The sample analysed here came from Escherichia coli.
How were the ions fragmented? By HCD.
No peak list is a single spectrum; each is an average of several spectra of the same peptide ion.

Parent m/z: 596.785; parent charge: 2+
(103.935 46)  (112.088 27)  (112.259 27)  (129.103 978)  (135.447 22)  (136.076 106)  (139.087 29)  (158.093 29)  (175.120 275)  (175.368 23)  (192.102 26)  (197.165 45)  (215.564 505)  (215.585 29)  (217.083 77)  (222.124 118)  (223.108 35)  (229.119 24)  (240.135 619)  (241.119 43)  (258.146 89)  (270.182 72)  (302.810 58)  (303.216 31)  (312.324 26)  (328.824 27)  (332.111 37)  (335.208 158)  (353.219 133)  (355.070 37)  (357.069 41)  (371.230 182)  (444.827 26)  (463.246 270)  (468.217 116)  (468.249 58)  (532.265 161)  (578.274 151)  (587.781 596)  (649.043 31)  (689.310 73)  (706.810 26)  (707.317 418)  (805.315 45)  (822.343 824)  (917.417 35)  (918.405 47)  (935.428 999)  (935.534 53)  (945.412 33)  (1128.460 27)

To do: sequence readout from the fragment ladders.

Taking the precursor at m/z 596.785 with its charge of 2+, we get a neutral mass of 1191.555 Da.

y-ion ladder, read starting at the C-terminus, from H2O plus a proton (19.018):
y1 175.120: +156.102 = R
y2 303.216: +128.096 = K
y? 463.246: +160.030 = a gap that could be C + G
y? 578.274: +115.028 = D
y? 707.317: +129.043 = E
y? 822.343: +115.026 = D
y? 935.428: +113.085 = L/I
Whole peptide (MH+) minus the last y ion: 257.13 = a gap that could be A + W, or E + K, or R + T

b ladder, starting at 1.007 for a proton, read from the N-terminus:
b2 258.146: +257.139 = a gap that could be E + K, or R + T
b3 371.230: +113.084 = L/I

Reading, N- to C-terminus: [257.139 Da]LDED[160.030 Da]KR (unresolved stretches are given as masses). Read L as L or I.

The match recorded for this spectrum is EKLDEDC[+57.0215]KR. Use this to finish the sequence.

257.139: EK, 257.138 by calculation
160.030: C[+57.0215], 160.031 by calculation
Peptide mass: 1191.555 Da (calculated).

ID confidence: 99%
Annotated peaks:
112.09,imm R-NH3
158.09,y1-NH3
175.12,y1
229.12,int LD
240.14,b2-H2O
241.12,b2-NH3
258.15,b2
303.22,y2
353.22,b3-H2O
371.23,b3
463.25,y3
468.22,y7 2+
468.25,b4-H2O
532.27,y8 2+
578.27,y4
587.78,precursor-H2O 2+
689.31,y5-H2O
707.32,y5
805.32,y6-NH3
822.34,y6
917.42,y7-H2O
918.41,y7-NH3
935.43,y7